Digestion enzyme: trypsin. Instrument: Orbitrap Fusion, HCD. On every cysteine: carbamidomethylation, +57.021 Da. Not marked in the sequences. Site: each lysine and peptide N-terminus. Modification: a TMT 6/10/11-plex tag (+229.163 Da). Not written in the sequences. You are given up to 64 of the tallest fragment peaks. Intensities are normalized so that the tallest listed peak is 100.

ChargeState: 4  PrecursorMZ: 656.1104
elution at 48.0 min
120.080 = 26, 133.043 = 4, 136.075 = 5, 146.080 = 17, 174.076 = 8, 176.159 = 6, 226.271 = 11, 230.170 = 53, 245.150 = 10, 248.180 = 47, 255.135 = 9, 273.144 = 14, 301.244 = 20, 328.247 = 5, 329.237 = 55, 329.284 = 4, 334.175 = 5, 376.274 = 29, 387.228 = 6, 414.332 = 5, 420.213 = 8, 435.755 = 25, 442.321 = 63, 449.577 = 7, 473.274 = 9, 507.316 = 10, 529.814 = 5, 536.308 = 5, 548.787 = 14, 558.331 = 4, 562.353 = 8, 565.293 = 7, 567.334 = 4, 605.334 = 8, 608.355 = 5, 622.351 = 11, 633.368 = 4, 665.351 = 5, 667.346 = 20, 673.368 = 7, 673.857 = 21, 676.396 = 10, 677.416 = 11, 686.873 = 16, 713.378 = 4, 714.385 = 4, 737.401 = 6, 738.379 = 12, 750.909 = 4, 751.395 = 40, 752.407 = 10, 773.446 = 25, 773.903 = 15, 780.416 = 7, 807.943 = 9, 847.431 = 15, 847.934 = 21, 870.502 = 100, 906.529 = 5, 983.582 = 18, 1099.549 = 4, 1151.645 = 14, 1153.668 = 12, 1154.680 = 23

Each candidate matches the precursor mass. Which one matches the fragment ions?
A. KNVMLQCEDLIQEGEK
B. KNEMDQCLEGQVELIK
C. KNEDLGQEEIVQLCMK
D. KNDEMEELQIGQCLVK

(C)
The b and y ions that match come to 1 for A, 1 for B, 12 for C and 2 for D.

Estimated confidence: secure
Explained peaks: 133.043 (Imm-C(cam)); 230.170 (intact tag); 334.175 (y3++); 376.274 (y1); 473.274 (b4++); 507.316 (y2); 529.814 (b5++); 558.331 (b6++); 622.351 (b7++); 667.346 (y3); 686.873 (b8++); 751.395 (b9++); 773.903 (y11-NH3++); 780.416 (y4); 807.943 (b10++)